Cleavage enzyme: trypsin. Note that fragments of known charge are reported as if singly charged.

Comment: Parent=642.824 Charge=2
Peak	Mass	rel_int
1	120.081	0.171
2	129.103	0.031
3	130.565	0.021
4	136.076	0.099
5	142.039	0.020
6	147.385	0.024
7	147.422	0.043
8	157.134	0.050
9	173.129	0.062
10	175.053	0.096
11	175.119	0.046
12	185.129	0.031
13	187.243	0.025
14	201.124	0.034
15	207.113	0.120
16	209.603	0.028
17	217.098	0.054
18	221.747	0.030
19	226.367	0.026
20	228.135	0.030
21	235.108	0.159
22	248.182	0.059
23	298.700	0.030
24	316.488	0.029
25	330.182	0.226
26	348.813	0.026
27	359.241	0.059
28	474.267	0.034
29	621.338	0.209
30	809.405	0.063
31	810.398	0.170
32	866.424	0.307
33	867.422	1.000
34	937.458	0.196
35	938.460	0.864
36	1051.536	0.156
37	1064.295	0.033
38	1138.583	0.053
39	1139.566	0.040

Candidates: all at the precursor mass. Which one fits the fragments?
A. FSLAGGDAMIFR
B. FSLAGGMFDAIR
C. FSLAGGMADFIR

Answer: B
Matching the b and y ions to the spectrum gives 5 for A, 8 for B and 6 for C.

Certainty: 0.99
Explained peaks:
Imm-F 120.08
y1 175.12
a2 207.11
b2-H2O 217.10
b2 235.11
b3-H2O 330.18
y3 359.24
y4 474.27
y5 621.34
y7 809.41
y8 866.42
y9 937.46